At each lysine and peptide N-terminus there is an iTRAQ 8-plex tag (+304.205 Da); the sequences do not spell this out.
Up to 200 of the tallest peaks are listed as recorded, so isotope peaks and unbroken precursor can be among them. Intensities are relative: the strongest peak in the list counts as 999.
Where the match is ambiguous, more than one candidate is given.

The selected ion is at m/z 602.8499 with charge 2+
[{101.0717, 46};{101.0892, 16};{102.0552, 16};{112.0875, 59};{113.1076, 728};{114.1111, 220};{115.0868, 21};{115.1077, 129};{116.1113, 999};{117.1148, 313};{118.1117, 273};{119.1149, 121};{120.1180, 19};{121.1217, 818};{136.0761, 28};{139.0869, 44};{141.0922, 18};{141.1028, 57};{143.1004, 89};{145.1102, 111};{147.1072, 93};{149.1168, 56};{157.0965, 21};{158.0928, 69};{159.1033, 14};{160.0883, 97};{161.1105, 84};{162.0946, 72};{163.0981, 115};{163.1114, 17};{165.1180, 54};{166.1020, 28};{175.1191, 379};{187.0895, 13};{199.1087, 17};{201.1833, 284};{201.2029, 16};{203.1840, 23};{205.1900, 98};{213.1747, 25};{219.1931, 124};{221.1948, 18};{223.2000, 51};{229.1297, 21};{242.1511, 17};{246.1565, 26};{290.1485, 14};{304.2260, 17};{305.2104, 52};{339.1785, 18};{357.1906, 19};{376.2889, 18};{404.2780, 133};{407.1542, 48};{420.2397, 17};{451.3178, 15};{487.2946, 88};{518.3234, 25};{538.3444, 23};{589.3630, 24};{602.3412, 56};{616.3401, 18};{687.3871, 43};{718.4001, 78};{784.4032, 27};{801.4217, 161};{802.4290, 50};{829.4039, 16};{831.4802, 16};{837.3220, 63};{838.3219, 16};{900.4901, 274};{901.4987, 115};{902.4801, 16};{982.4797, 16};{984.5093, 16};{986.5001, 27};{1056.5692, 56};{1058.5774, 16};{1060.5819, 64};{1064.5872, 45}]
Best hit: VNAELQAR (high, 99%)
Chemical formula: C44[13C]7H89N16[15N]O16 | Monoisotopic mass: 1203.6878 Da | Mass error: -2.1 ppm | Backbone bonds with an ion: 7 of 7 | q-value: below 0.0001 | Protein match: Apoptosis-inducing factor 1, mitochondrial (A0A3Q1GW62) | Organism: Acanthochromis polyacanthus | Neutral mass: 1203.685 Da | Order taken from the database: none
Fragment annotation: y1 +R (175.1191) | y2 +A (246.1565) | y4 +LQ (487.2946) | y5 +E (616.3401) | y6 +A (687.3871) | y7 +N (801.4217) | b1 +V (404.2780) | b2 +N (518.3234) | b3 +A (589.3630) | b4 +E (718.4001) | b5 +L (831.4802) | y1-NH3 (158.0928) | y2-NH3 (229.1297) | y3-NH3 (357.1906) | y7-NH3 (784.4032) | a1 (376.2889) | Imm-Q (101.0717) | Imm-E (102.0552) | Imm-R-NH3 (112.0875) | cleaved tag (305.2104) | reporter (113.1076) | reporter (114.1111) | reporter (115.1077) | reporter (116.1113) | reporter (117.1148) | reporter (118.1117) | reporter (119.1149) | reporter (120.1180) | reporter (121.1217) | y7 M+1 (802.4290)

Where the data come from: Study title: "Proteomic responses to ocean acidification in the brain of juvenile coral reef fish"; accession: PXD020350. Organism: Acanthochromis polyacanthus. Sample conditions: material: whole brain; time: juvenile, 5 weeks old; extract: protein, tryptic peptides, SCX fractionated; mixed channels: control and elevated CO2 (short-term, long-term, inter-generational) for sensitive and tolerant parental phenotypes. The digesting enzyme was trypsin. Analysis was carried out on Q Exactive HF.